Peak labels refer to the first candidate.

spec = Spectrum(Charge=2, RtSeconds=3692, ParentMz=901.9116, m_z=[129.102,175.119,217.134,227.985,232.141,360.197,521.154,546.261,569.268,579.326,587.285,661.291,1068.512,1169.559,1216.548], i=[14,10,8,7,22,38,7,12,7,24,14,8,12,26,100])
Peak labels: y(11) at 1216.55, y(3) at 360.20, a(2) at 129.10, b(6) at 587.29, y(5) at 546.26, y(1) at 175.12, y(6) at 661.29, b(6)-H2O at 569.27
Leading candidate: VGEGPFPTELDDADGQR
Estimated probability: 90%
Modified residues: none | Share of listed intensity explained: 66% | Bonds covered: 5 of 16 | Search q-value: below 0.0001 | Protein's organism: Paracoccus denitrificans | Observed mass: 1801.809 Da

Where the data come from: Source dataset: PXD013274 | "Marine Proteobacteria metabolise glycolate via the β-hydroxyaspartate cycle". Organism of origin: Paracoccus denitrificans PD1222. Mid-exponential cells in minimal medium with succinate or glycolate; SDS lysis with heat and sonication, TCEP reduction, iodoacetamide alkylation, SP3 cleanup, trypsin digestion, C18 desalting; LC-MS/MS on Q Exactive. Sample conditions: strain: PD1222; material: cells; time: mid-exponential phase; extract: SDS lysate, tryptic peptides (SP3). The proteins had been digested by trypsin. The peptides were measured on Q Exactive.